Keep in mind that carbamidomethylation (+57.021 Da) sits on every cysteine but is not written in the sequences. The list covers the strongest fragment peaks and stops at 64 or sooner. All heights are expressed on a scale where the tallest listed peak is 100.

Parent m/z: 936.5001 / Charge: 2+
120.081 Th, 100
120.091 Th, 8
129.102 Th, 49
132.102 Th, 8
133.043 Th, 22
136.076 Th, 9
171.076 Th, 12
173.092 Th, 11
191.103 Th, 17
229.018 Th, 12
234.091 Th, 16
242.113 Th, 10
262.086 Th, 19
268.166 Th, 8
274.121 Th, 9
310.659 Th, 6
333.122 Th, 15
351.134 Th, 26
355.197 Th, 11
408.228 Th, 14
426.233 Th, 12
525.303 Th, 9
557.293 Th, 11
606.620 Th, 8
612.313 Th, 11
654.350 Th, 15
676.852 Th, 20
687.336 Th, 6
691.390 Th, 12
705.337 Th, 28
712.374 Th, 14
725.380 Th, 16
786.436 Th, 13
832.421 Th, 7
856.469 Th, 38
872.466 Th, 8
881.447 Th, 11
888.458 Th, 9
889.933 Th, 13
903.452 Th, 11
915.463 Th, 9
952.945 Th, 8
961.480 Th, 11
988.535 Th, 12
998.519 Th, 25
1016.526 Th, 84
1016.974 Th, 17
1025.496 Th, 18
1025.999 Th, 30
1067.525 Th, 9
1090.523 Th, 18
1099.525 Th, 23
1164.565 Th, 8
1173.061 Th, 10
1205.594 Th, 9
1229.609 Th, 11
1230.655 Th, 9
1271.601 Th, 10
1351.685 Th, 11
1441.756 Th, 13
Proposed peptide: KTSSAETPTIPLGSAVEAI
Conf.: 0.90
Mods: none
Calculated monoisotopic mass: 1870.9888 Da
Precursor error: -1.7 ppm
Explained intensity: 26%
Bond coverage: 5 of 18
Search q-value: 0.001
Protein: MICOS complex subunit MIC60 (IMMT, Q16891)
Organism: Homo sapiens
Labelled peaks: y1 at 132.10, int PLG at 268.17, int PLGS at 355.20, int PLGSA at 426.23, int PLGSAV at 525.30, b11^2 at 557.29, b14-H2O^2 at 676.85, b7-H2O at 687.34, b7 at 705.34, b15-H2O^2 at 712.37, a10 at 988.54, b10-H2O at 998.52, b10 at 1016.53, b15 at 1441.76

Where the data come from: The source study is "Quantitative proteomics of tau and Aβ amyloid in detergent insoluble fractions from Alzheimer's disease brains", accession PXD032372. Taxonomy: Homo sapiens. 1% sarkosyl extraction of frontal cortex, 100,000g pellet, trypsin or Lys-N digestion, stable isotope labelled standards, label-free LC-MS/MS on Orbitrap. Sample conditions: material: frontal cortex; clinical group: Alzheimer's disease. The digestion used Lys-N. Acquisition details: instrument Orbitrap Eclipse, fragmentation HCD.